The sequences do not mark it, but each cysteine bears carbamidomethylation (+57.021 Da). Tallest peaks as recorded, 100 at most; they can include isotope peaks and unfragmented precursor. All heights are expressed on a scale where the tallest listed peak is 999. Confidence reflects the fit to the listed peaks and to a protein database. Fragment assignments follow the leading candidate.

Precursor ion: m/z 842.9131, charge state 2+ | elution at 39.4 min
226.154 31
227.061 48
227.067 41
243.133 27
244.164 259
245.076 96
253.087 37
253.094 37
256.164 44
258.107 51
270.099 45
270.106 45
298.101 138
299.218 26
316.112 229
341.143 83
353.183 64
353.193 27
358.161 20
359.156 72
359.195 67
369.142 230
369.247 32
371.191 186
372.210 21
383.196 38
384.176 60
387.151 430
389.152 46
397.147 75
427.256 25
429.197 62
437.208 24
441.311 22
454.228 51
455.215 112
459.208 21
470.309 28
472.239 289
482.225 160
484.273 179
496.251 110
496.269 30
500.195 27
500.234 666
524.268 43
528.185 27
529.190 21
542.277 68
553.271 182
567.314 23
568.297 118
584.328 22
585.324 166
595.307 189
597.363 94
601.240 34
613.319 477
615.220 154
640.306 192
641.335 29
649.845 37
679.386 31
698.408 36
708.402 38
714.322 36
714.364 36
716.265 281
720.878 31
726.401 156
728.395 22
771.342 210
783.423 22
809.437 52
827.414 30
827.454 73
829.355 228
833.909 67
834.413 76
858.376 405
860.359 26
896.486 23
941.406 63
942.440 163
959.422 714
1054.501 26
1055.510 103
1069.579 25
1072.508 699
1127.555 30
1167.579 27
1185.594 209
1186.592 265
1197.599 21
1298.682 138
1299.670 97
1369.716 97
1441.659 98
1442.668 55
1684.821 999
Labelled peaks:
244.164 y2
359.195 y3
496.251 y4
553.271 y5
640.306 y6
771.342 y7
858.376 y8
959.422 y9
1072.508 y10
1185.594 y11
1298.682 y12
649.845 y12^2+
1369.716 y13
720.878 y14^2+
245.076 b2
316.112 b3
387.151 b4
500.234 b5
613.319 b6
726.401 b7
827.454 b8
1441.659 b14
226.154 y2-H2O
941.406 y9-H2O
1054.501 y10-H2O
1167.579 y11-H2O
641.335 y12-NH3^2+
227.067 b2-H2O
298.101 b3-H2O
369.142 b4-H2O
482.225 b5-H2O
595.307 b6-H2O
809.437 b8-H2O
359.156 a4
472.239 a5
585.324 a6
698.408 a7
833.909 parent-H2O^2+
1684.821 parent
253.094 int(HD)
256.164 int(AAL)
258.107 int(DAA)
369.247 int(AALL)
371.191 int(DAAL)
397.147 int(SGHD)
834.413 parent-H2O^2+ isotope
1186.592 y11 isotope
1442.668 b14 isotope
Peptide call: EDAALLLTSMSGHDPK
Chance of being right: 99%
Monoisotopic mass: 1683.8138 Da
Error: -1.3 ppm
Matched intensity: 75%
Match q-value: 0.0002
Protein: Glutamyl-tRNA(Gln) amidotransferase subunit A (gatA, B8GZJ5)
Location: 224-239
Organism: Caulobacter vibrioides
Cleavage: one end was not made by the enzyme

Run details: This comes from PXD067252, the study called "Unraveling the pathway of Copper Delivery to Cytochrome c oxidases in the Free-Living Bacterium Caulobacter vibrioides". Organism of origin: Caulobacter vibrioides NA1000. Recorded for this sample: strain: NA1000; material: whole cells. The proteins underwent trypsin digestion. The instrument used was timsTOF Pro.